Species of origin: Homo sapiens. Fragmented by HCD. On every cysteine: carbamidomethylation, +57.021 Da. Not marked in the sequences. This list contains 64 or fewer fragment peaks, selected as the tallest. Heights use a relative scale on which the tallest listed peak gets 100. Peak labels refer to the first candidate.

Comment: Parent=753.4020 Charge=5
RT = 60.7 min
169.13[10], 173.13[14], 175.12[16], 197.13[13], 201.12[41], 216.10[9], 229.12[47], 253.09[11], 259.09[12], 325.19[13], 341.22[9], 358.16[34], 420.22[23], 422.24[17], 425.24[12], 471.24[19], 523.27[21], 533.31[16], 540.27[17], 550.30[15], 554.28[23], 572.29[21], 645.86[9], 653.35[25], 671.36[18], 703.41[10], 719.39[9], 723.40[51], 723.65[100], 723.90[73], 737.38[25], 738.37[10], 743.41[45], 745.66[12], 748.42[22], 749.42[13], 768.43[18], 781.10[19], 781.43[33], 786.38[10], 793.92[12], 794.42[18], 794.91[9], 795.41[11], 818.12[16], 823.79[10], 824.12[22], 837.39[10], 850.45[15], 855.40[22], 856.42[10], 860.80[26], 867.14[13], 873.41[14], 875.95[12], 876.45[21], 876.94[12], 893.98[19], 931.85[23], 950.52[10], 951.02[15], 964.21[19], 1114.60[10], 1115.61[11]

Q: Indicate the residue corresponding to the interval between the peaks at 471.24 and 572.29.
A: A residue mass of 101.05, that of threonine (T), matches the observed gap of 101.05.

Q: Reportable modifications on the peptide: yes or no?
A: Negative.

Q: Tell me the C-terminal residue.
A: Arginine, written R.

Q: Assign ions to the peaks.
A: 175.12 (y1 +R), 523.27 (y4 +PNH), 748.42 (y6 +PK), 737.38 (y12++), 793.92 (y13++ +L), 850.45 (y14++ +L), 893.98 (y15++ +S), 950.52 (y16++ +L), 1114.60 (y19++ +SQL), 743.41 (y19+++), 781.10 (y20+++ +I), 823.79 (y21+++ +Q), 931.85 (y24+++ +PVQ), 964.21 (y25+++ +P), 229.12 (b2 +VE), 358.16 (b3 +E), 471.24 (b4 +L), 572.29 (b5 +T), 671.36 (b6 +V), 786.38 (b7 +D), 873.41 (b8 +S), 554.28 (b5-H2O), 653.35 (b6-H2O), 855.40 (b8-H2O), 201.12 (a2), 169.13 (internal-PV-CO), 197.13 (internal-PV), 216.10 (internal-SQ), 259.09 (internal-EE), 325.19 (internal-PVQ), 422.24 (internal-PPVQ), 550.30 (internal-PPVQQ), 781.43 (y20+++ iso1), 794.42 (y13++ iso1), 951.02 (y16++ iso1)

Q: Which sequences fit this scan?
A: VEELTVDSPPVQQISQLLSLLHQGQFQPKPNHR, probability 99%

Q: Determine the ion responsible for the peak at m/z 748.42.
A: The peak at m/z 748.42 comes from y6, that is, the last 6 residues (PKPNHR), charge 1+.

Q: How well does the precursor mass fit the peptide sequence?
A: The computed m/z is 753.4043; the error is therefore -3.1 ppm.

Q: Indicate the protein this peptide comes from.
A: Protocadherin-12 (PCDH12, Q9NPG4), residues 949 to 981.

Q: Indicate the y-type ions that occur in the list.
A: y1, y4, y6, y12, y13, y14, y15, y16, y19, y20, y21, y24 and y25.